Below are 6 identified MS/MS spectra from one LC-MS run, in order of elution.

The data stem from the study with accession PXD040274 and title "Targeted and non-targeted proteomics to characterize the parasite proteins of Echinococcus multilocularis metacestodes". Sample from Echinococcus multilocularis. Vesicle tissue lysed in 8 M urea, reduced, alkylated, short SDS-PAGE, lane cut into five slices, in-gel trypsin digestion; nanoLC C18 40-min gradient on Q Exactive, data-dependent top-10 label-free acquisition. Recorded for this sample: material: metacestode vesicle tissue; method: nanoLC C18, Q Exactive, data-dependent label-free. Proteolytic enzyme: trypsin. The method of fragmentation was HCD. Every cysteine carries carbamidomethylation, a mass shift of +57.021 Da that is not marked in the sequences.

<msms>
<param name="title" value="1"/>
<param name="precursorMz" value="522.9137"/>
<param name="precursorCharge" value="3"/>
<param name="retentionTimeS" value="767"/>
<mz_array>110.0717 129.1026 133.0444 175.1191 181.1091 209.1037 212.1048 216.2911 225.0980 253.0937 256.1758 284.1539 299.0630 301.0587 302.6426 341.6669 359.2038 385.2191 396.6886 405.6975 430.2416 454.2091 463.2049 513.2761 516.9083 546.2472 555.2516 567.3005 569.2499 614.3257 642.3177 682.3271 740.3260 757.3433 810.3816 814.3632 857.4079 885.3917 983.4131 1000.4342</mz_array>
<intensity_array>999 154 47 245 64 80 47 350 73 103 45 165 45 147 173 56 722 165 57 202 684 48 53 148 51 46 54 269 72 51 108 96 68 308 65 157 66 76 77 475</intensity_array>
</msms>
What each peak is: 175.1191: y1, 359.2038: y3, 430.2416: y4, 567.3005: y5, 284.1539: y5++, 682.3271: y6, 341.6669: y6++, 810.3816: y8, 405.6975: y8++, 463.2049: y9++, 256.1758: b2, 385.2191: b3, 513.2761: b4, 642.3177: b5, 757.3433: b6, 814.3632: b7, 1000.4342: b9, 569.2499: b10++, 396.6886: y8-H2O++, 454.2091: y9-H2O++, 740.3260: b6-NH3, 983.4131: b9-NH3, 614.3257: a5, 516.9083: precursor-H2O+++, 181.1091: int. HA-CO, 209.1037: int. HA, 225.0980: int. DH-CO, 253.0937: int. DH, 110.0717: imm(H)
First choice: RVEQEDGADHAPSR
Estimated confidence: 0.99
Elemental formula: C62H99N23O25 | Explained intensity: 83% | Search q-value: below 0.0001 | Protein match: Squamous cell carcinoma antigen (EmuJ_000931100, A0A068YA00)

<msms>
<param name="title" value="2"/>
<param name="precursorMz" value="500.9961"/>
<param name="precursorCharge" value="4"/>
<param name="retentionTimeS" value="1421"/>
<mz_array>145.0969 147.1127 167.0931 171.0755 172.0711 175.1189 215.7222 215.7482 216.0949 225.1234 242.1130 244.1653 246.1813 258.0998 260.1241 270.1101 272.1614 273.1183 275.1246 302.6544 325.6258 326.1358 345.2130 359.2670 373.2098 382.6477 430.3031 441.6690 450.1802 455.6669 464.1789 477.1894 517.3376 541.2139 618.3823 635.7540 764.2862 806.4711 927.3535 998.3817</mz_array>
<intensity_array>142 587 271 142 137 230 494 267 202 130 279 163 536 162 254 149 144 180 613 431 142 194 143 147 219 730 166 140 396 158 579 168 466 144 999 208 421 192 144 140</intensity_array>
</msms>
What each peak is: 147.1127: y1, 246.1813: y2, 359.2670: y3, 430.3031: y4, 517.3376: y5, 618.3823: y6, 275.1246: b2, 325.6258: b5++, 764.2862: b6, 382.6477: b6++, 927.3535: b7, 464.1789: b7++, 998.3817: b8, 635.7540: b11++, 455.6669: b7-NH3++, 541.2139: b9-H2O++, 172.0711: int. NG, 242.1130: int. TSA-H2O, 260.1241: int. TSA, 272.1614: int. GLT, 273.1183: int. TNG, 373.2098: int. LTSA
First choice: HHCSQNYATNGLTSAIVK
Estimated confidence: 0.99
Elemental formula: C84H133N27O28S | Explained intensity: 65% | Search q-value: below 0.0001 | Protein match: Aspartyl aminopeptidase (EmuJ_001083400, A0A068YIJ3)

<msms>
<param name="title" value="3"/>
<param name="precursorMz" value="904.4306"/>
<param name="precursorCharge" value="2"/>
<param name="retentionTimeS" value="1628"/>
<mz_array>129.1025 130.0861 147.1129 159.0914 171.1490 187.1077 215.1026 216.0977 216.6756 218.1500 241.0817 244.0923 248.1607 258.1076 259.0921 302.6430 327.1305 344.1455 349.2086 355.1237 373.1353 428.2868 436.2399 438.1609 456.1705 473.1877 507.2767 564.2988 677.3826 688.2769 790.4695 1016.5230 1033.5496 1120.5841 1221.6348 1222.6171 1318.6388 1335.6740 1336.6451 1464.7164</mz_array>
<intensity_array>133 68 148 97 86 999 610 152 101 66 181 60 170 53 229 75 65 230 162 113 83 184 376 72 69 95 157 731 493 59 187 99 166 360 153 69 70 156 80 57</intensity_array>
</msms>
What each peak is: 147.1129: y1, 248.1607: y2, 349.2086: y3, 436.2399: y4, 507.2767: y5, 564.2988: y6, 677.3826: y7, 790.4695: y8, 1033.5496: y10, 1120.5841: y11, 1221.6348: y12, 1335.6740: y13, 1464.7164: y14, 215.1026: b2, 344.1455: b3, 473.1877: b4, 688.2769: b6, 129.1025: y1-H2O, 130.0861: y1-NH3, 1016.5230: y10-NH3, 1318.6388: y13-NH3, 187.1077: a2, 216.0977: int. NT, 241.0817: int. EE-H2O, 244.0923: int. EN, 259.0921: int. EE, 355.1237: int. EEN-H2O, 373.1353: int. EEN
First choice: DVEENTSQDILGASTTK
Estimated confidence: 0.99
Elemental formula: C73H122N20O33 | Explained intensity: 86% | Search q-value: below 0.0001 | Protein match: Expressed conserved protein (EmuJ_000573000, A0A068Y567)

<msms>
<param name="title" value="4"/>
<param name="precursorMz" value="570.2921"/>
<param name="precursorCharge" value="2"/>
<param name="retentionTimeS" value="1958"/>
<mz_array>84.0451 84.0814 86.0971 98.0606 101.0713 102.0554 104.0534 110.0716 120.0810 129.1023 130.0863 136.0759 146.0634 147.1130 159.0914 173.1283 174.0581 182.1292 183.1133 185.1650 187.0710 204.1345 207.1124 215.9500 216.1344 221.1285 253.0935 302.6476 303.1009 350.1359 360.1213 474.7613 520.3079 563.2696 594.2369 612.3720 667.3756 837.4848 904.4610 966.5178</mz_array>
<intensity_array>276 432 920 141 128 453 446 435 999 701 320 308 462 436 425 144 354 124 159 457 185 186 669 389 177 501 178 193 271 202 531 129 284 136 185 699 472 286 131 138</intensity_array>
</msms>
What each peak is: 147.1130: y1, 520.3079: y5, 667.3756: y6, 837.4848: y8, 966.5178: y9, 174.0581: b1, 303.1009: b2, 360.1213: b3, 129.1023: y1-H2O, 130.0863: y1-NH3, 474.7613: y9-H2O++, 146.0634: a1, 187.0710: int. EG, 216.1344: int. SK, 84.0451: imm(E-H2O), 84.0814: imm(K-NH3), 86.0971: imm(L/I), 102.0554: imm(E), 104.0534: imm(M), 120.0810: imm(F)
First choice: (ac)-MEGLFSASKK
Estimated confidence: 0.99
Elemental formula: C50H82N12O16S | Explained intensity: 59% | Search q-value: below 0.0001 | Protein match: Receptor Mediated Endocytosis family member (EmuJ_000851900, A0A068Y8S1)

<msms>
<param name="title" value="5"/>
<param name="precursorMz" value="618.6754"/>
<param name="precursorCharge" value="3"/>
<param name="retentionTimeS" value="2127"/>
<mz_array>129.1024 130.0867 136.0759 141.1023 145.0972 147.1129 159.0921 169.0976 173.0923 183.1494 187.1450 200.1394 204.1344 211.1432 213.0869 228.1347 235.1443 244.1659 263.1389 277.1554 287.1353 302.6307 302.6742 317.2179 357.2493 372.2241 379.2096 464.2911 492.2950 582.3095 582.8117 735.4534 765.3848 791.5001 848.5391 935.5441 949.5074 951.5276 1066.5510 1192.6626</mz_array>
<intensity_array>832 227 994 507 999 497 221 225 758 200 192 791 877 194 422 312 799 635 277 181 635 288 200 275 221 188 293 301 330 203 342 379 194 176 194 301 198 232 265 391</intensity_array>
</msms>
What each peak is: 147.1129: y1, 244.1659: y2, 357.2493: y3, 735.4534: y7, 848.5391: y8, 1192.6626: y12, 173.0923: b2, 287.1353: b3, 129.1024: y1-H2O, 130.0867: y1-NH3, 145.0972: a2, 379.2096: int. LGAH, 136.0759: imm(Y)
First choice: TANIYVADASLGAHILPK
Estimated confidence: 0.90
Elemental formula: C84H136N22O25 | Explained intensity: 45% | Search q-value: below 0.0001 | Protein match: Galactokinase (EmuJ_001142200, A0A068YNQ2)

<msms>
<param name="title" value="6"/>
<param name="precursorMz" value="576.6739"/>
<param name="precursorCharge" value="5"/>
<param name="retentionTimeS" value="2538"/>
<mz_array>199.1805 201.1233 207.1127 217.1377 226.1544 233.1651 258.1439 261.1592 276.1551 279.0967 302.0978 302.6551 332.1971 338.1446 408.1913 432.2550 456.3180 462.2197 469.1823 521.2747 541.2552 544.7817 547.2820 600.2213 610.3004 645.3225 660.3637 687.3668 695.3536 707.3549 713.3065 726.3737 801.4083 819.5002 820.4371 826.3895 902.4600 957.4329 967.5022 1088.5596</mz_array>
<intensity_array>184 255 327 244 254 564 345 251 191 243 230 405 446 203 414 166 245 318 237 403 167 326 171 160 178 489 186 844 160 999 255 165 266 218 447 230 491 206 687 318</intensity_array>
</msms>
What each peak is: 276.1551: y2, 462.2197: y4, 687.3668: y6, 801.4083: y7, 902.4600: y8, 1088.5596: y10, 544.7817: y10++, 610.3004: y11++, 258.1439: y2-H2O, 302.0978: int. DEG, 338.1446: int. AEH, 469.1823: int. MAEH
First choice: IAYDEGWMAEHMLIMSVTNPKGEEK
Estimated confidence: 0.90
Elemental formula: C126H195N31O40S3 | Explained intensity: 31% | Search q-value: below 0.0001
Likely interfering peptide: AIFLWLCTK (2+, m/z 576.32): 332.1971: b3, 408.1913: y3, 521.2747: y4, 707.3549: y5, 820.4371: y6, 967.5022: y7